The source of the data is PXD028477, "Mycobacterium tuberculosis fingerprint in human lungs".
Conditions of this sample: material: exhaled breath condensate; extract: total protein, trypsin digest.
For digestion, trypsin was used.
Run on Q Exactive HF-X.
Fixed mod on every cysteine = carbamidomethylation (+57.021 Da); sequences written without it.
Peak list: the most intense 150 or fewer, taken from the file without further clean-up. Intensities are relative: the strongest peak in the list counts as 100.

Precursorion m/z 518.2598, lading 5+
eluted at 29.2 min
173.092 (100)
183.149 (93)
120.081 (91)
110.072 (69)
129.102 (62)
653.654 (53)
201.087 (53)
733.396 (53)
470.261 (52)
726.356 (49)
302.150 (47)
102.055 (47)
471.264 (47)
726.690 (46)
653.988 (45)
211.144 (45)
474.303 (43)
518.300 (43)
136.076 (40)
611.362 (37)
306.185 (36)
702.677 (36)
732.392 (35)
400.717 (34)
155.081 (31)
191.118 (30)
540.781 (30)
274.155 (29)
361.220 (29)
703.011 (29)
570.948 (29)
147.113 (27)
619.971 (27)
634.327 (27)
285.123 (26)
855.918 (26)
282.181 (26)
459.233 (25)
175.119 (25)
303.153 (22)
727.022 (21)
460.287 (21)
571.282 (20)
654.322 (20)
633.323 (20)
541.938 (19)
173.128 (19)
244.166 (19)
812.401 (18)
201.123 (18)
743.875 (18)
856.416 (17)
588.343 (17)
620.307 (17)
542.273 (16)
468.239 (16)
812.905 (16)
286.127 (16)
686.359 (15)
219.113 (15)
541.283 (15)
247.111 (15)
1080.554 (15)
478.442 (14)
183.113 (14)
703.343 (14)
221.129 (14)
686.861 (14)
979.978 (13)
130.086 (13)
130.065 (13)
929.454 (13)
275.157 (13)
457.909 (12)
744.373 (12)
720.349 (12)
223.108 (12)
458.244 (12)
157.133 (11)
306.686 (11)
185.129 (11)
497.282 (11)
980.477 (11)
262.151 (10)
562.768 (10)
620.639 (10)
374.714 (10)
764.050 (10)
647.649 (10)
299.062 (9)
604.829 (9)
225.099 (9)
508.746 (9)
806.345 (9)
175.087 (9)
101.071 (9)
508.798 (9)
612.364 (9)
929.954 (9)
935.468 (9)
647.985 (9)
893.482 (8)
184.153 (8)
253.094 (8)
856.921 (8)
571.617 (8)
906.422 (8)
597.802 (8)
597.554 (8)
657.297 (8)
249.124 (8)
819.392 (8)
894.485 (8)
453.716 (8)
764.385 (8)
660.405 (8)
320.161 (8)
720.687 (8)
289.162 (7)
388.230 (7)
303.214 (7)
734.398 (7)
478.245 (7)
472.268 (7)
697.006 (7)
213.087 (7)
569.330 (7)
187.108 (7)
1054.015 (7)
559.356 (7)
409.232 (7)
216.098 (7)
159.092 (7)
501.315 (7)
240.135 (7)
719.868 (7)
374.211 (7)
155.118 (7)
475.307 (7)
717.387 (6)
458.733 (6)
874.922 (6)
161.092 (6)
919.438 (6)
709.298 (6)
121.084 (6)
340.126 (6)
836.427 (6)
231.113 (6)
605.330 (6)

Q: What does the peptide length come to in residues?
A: Length: 23 residues.

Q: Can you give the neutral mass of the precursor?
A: That works out to 2586.263 Da: (m/z − 1.00728) × 5.

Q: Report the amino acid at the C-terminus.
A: Arginine (R).

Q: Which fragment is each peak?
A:
175.119,y1
262.151,y2
361.220,y3
474.303,y4
611.362,y5
306.185,y5++
374.714,y6++
1080.554,y10
540.781,y10++
604.829,y11++
686.359,y12++
457.909,y12+++
743.875,y13++
812.401,y14++
541.938,y14+++
855.918,y15++
570.948,y15+++
929.454,y16++
619.971,y16+++
979.978,y17++
653.654,y17+++
702.677,y18+++
726.356,y19+++
764.050,y20+++
478.245,y21^5
201.087,b2
173.092,a2
157.133,internal LA-CO
183.149,internal PL-CO
185.129,internal LA
187.108,internal VS
191.118,internal AF-CO
211.144,internal PL
219.113,internal AF
221.129,internal FT-CO
225.099,internal SH
231.113,internal FT-H2O
249.124,internal FT
253.094,internal HD
282.181,internal PLA
302.150,internal AFT-H2O
320.161,internal AFT
340.126,internal SHD
102.055,Imm-E
110.072,Imm-H
120.081,Imm-F
136.076,Imm-Y
121.084,Imm-F M+1
184.153,internal PL-CO M+1
303.153,internal AFT-H2O M+1
306.686,y5++ M+1
458.244,y12+++ M+1
475.307,y4 M+1
478.442,y21^5 M+1
541.283,y10++ M+1
542.273,y14+++ M+1
571.282,y15+++ M+1
571.617,y15+++ M+2
605.330,y11++ M+1
612.364,y5 M+1
620.307,y16+++ M+1
620.639,y16+++ M+2
653.988,y17+++ M+1
654.322,y17+++ M+2
686.861,y12++ M+1
703.011,y18+++ M+1
703.343,y18+++ M+2
726.690,y19+++ M+1
727.022,y19+++ M+2
744.373,y13++ M+1
764.385,y20+++ M+1
812.905,y14++ M+1
856.416,y15++ M+1
856.921,y15++ M+2
929.954,y16++ M+1
980.477,y17++ M+1

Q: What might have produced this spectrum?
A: AEPLAFTFSHDYKGSTSHHLVSR
Reliability: very high, 99%
Other candidates: none